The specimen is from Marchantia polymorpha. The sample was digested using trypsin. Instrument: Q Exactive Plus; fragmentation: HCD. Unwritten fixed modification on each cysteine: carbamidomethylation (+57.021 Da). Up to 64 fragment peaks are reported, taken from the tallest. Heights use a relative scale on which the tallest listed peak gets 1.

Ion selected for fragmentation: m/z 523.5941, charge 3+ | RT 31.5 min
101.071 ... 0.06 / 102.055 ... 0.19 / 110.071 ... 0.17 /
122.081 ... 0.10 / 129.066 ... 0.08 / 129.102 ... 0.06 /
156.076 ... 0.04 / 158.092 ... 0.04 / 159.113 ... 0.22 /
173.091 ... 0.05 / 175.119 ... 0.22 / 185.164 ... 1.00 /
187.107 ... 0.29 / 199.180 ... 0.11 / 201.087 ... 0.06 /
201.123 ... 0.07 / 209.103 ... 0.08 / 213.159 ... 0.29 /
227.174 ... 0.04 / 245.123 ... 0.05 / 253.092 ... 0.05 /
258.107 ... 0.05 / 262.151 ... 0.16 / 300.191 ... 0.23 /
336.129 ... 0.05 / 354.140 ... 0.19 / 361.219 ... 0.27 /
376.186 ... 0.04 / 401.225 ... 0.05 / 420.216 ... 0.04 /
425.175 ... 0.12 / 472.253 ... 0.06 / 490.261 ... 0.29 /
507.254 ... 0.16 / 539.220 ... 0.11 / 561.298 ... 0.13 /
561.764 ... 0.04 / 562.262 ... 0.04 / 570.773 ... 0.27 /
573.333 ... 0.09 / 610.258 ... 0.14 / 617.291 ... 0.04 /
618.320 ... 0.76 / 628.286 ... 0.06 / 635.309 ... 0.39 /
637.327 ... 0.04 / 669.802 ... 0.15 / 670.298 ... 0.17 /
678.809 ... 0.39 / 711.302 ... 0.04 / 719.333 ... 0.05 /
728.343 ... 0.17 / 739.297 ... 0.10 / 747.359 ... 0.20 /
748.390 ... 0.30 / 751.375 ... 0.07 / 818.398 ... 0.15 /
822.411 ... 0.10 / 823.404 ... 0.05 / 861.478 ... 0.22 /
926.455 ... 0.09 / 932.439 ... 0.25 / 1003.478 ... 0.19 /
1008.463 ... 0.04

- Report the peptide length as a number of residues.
  It has 15 residues.

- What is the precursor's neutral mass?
  (m/z − 1.00728) × 3 = 1567.760 Da.

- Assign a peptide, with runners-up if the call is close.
  LVTDHANAEGAEVSR
Reliability: near certain, 99%
Other possibilities: n/a

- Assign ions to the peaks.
  101.07 internal GA-CO, 102.06 Imm-E, 110.07 Imm-H, 129.07 internal GA, 158.09 y1-NH3, 159.11 internal VS-CO, 173.09 internal AE-CO, 175.12 y1, 185.16 a2, 187.11 internal VS, 201.09 internal AE, 201.12 internal VT, 209.10 internal HA, 213.16 b2, 245.12 y2-NH3, 253.09 internal DH, 258.11 internal AEG, 262.15 y2, 336.13 internal TDH-H2O, 354.14 internal TDH, 361.22 y3, 376.19 b7++, 425.18 internal TDHA, 472.25 y4-H2O, 490.26 y4, 561.30 y5, 561.76 y11-H2O++, 562.26 y11-NH3++, 570.77 y11++, 618.32 y6, 628.29 y12++, 637.33 b6, 669.80 y13-H2O++, 670.30 y13-NH3++, 678.81 y13++, 719.33 y14-H2O++, 728.34 y14++, 747.36 y7, 751.38 b7, 818.40 y8, 822.41 b8, 932.44 y9, 1003.48 y10

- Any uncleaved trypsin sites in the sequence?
  Count: 0.